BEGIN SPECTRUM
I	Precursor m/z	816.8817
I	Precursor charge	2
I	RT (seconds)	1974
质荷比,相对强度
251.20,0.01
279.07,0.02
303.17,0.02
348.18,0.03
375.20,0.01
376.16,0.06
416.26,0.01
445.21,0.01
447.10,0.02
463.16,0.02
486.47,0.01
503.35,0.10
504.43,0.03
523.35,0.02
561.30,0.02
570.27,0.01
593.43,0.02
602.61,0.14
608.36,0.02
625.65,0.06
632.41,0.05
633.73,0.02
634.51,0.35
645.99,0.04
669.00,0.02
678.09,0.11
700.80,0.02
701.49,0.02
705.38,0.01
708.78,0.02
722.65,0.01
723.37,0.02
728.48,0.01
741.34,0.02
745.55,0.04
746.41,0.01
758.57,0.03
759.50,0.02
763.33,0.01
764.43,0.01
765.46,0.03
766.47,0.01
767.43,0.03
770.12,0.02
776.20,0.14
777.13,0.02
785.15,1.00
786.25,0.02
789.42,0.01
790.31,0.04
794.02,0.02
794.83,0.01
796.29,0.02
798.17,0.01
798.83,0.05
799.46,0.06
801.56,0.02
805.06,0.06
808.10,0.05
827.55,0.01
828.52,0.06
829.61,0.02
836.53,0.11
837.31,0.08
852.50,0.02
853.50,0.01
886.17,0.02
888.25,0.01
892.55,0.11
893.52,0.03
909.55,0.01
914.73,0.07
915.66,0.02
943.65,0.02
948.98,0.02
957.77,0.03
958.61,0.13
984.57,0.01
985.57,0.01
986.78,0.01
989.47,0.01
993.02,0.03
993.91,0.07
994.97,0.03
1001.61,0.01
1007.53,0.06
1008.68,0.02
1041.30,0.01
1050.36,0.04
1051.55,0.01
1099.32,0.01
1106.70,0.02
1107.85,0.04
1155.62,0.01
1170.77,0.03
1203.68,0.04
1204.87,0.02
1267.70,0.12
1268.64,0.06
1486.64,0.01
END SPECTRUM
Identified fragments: 303.17 -> y2 | 503.35 -> y4 | 632.41 -> y5 | 745.55 -> y6 | 892.55 -> y7 | 1007.53 -> y8 | 1267.70 -> y10 | 634.51 -> y10^2+ | 678.09 -> y11^2+ | 348.18 -> b3-H2O | 808.10 -> parent-H2O^2+ | 746.41 -> y6 13C | 893.52 -> y7 13C | 1008.68 -> y8 13C | 1268.64 -> y10 13C
Putative IDs:
* (+27.99)-SYSPYDM(+15.99)LESIRK (85%)
* S(+27.99)YSPYDM(+15.99)LESIRK (5%)
The site of the modification is ambiguous.
Mods: formylation on the N-terminus and oxidation on M7
Calculated monoisotopic mass: 1631.7501 Da
Precursor mass error: -0.8 ppm
Intensity explained: 25%
Bonds covered: 8 of 12
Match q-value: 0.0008

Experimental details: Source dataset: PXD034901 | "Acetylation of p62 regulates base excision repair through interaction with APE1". Species of origin: Homo sapiens. Experimental condition: material: cells; genotype: Flag-p62 K264Q (acetylation-mimic) expression; treatment: pull-down bait Flag-p62-K264Q; extract: Flag-M2 affinity purification. Digestion: trypsin. Spectra were acquired by CID fragmentation; the instrument was LTQ Orbitrap Elite. Fragment m/z values are accurate only to about 0.5.